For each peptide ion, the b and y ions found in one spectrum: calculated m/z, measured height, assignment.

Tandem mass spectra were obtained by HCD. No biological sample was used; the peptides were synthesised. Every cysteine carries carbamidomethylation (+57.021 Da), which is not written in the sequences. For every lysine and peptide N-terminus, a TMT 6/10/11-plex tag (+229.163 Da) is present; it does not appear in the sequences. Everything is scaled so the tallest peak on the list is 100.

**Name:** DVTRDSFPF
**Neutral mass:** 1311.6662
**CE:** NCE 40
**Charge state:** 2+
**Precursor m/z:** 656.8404
"m/z","norm. int.","Ion"
"263.139","100","y2+"
"345.197","32","b1+"
"351.211","10","b4++"
"408.724","41","b5++"
"410.207","6","y3+"
"444.266","17","b2+"
"452.240","27","b6++"
"525.775","7","b7++"
"545.313","15","b3+"
"574.301","12","b8++"
"701.414","3","b4+"
"816.441","5","b5+"
"869.415","8","y7+"
"903.473","4","b6+"
"968.484","33","y8+"
"1050.542","3","b7+"

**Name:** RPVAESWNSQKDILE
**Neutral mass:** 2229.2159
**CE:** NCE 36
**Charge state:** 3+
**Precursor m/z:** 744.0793
"m/z","norm. int.","Ion"
"148.060","48","y1+"
"261.145","76","y2+"
"327.218","12","b4++"
"386.271","40","b1+"
"391.740","60","b5++"
"435.256","60","b6++"
"528.295","52","b7++"
"585.317","100","b8++"
"628.833","36","b9++"
"653.430","12","b4+"
"692.862","24","b10++"
"782.472","36","b5+"
"846.513","32","y5+"
"869.504","44","b6+"
"871.491","24","b11++"
"929.005","72","b12++"
"974.572","12","y6+"
"985.547","16","b13++"
"1055.583","12","b7+"
"1061.604","32","y7+"
"1169.626","8","b8+"
"1175.647","20","y8+"

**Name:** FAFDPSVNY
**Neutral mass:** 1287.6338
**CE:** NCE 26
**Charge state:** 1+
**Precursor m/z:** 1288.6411
"m/z","norm. int.","Ion"
"377.239","4","b1+"
"448.276","6","b2+"
"579.277","4","y5+"
"595.344","8","b3+"
"710.371","100","b4+"
"807.424","1","b5+"
"894.456","5","b6+"
"993.524","9","b7+"
"1107.567","7","b8+"

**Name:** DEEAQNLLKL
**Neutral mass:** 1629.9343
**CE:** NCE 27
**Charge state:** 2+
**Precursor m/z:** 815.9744
"m/z","norm. int.","Ion"
"345.197","15","b1+"
"474.240","11","b2+"
"489.360","22","y2+"
"602.444","11","y3+"
"603.282","14","b3+"
"674.319","9","b4+"
"715.528","4","y4+"
"750.427","100","b9++"
"802.378","11","b5+"
"829.571","11","y5+"
"916.421","8","b6+"
"957.629","6","y6+"
"1028.667","11","y7+"
"1142.589","12","b8+"
"1157.709","6","y8+"
"1286.752","6","y9+"

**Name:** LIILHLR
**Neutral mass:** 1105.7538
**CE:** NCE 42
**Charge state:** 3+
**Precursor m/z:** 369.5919
"m/z","norm. int.","Ion"
"175.119","37","y1+"
"213.135","12","y3++"
"288.203","23","y2+"
"343.254","100","b1+"
"425.262","19","y3+"
"456.338","52","b2+"
"538.346","10","y4+"
"569.422","7","b3+"
"651.430","2","y5+"

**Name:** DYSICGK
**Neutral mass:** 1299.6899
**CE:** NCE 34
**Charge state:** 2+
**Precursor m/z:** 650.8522
"m/z","norm. int.","Ion"
"345.197","100","b1+"
"376.276","23","y1+"
"433.297","43","y2+"
"508.260","39","b2+"
"593.328","84","y3+"
"595.292","61","b3+"
"706.412","29","y4+"
"708.377","38","b4+"
"793.444","43","y5+"
"868.407","19","b5+"
"925.429","8","b6+"
"956.507","43","y6+"

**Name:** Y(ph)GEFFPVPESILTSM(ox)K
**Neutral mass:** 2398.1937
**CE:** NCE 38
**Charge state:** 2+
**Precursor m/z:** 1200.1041
"m/z","norm. int.","Ion"
"376.276","46","y1+"
"473.200","32","b1+"
"523.311","7","y2+"
"530.221","15","b2+"
"610.343","13","y3+"
"659.264","69","b3+"
"711.391","13","y4+"
"806.332","70","b4+"
"824.475","8","y5+"
"937.559","2","y6+"
"953.401","100","b5+"
"1024.591","5","y7+"
"1050.453","14","b6+"
"1149.522","54","b7+"
"1153.634","2","y8+"
"1250.686","16","y9+"
"1349.755","2","y10+"
"1375.617","5","b9+"
"1446.807","9","y11+"
"1462.649","1","b10+"
"1575.733","2","b11+"
"1593.876","1","y12+"
"1688.817","2","b12+"

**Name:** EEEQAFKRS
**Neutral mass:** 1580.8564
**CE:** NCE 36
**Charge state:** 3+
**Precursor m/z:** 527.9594
"m/z","norm. int.","Ion"
"262.151","5","y2+"
"359.213","23","b1+"
"383.742","4","y4++"
"419.261","8","y5++"
"483.290","62","y6++"
"488.255","55","b2+"
"547.811","36","y7++"
"612.333","46","y8++"
"617.298","100","b3+"
"619.409","7","y3+"
"660.864","42","b7++"
"745.357","50","b4+"
"766.477","5","y4+"
"816.394","45","b5+"
"837.514","8","y5+"
"963.462","9","b6+"